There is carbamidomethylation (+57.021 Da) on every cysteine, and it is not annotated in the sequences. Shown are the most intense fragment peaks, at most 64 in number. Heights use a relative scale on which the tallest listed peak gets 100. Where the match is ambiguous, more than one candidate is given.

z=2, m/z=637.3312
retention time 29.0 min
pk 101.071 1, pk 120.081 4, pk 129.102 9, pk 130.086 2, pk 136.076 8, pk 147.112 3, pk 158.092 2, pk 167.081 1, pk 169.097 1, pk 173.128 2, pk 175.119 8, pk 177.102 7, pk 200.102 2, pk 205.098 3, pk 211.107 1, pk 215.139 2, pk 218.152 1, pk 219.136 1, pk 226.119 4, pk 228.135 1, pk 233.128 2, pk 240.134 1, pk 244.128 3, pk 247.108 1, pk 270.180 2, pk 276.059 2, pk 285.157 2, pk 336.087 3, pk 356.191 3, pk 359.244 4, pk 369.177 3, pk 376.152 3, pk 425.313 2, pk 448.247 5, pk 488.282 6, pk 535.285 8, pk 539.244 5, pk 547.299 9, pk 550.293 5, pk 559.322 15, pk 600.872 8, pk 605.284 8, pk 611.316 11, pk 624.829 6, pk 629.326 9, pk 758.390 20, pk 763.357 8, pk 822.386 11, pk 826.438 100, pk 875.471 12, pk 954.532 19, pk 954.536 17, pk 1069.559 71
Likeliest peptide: GFDKD(-18.01)GLAEALR
P(correct): 0.85
Could also be: something unlisted 0.15
PTMs: dehydration on D5 | Formula: C56H88N16O18 | Precursor error: +1.3 ppm | Intensity explained: 56% | Cleavages seen: 7 of 11 | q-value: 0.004 | Neutral mass: 1272.648 Da
Marked peaks:
120.081	imm(F)
158.092	y1-NH3+
175.119	y1+
177.102	a2+
205.098	b2+
226.119	internal KD(-18.01)
244.128	internal DK
359.244	y3+
488.282	y4+
535.285	y10++
559.322	y5+
826.438	y8+
954.536	y9+
1069.559	y10+

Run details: Species sampled: Chlamydomonas reinhardtii. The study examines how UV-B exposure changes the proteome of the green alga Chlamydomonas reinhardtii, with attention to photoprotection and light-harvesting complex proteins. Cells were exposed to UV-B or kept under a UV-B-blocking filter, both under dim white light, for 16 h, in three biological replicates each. Conditions of this sample: material: cells, membrane-enriched pellet; treatment: UV-B; time: 16 h; medium: High Salt Medium. Peptides were generated by digestion with trypsin. The instrument in this experiment was Q Exactive HF.